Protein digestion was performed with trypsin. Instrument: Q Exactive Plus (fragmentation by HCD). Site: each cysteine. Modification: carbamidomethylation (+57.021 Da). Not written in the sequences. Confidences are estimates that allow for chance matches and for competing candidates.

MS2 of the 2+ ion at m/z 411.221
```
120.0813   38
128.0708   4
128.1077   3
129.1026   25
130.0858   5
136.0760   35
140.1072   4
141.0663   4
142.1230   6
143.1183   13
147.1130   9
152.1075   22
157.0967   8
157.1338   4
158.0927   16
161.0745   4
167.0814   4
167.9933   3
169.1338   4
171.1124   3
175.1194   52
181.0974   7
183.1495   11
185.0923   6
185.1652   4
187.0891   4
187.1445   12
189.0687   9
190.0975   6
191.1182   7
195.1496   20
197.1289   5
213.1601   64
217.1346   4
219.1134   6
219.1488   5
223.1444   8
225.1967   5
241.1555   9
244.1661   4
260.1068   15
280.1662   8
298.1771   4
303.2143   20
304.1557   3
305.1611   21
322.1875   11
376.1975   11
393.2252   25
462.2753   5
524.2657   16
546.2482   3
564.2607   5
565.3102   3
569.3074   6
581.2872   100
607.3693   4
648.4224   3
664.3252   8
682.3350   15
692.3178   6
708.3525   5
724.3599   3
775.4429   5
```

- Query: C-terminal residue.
  R (arginine).

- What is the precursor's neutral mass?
  Mass (neutral) 820.427 Da, computed as (m/z − 1.00728) × 2.

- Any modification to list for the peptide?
  The answer is no.

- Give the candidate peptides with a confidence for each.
  LSPMAFR, 98%

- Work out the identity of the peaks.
  F immonium 120.0813; y1-NH3 158.0927; y1 175.1194; b3-H2O 280.1662; b3 298.1771; y2-NH3 305.1611; y2 322.1875; y3-NH3 376.1975; y3 393.2252; y4 524.2657; y6 708.3525

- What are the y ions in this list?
  y1, y2, y3, y4 and y6.

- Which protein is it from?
  Serine/threonine-protein kinase TAO2 (TAOK2, Q9UL54), residues 1092 to 1098.

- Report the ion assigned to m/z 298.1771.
  Ion b3 is the peak at m/z 298.1771: the first 3 residues (LSP), charge 1+.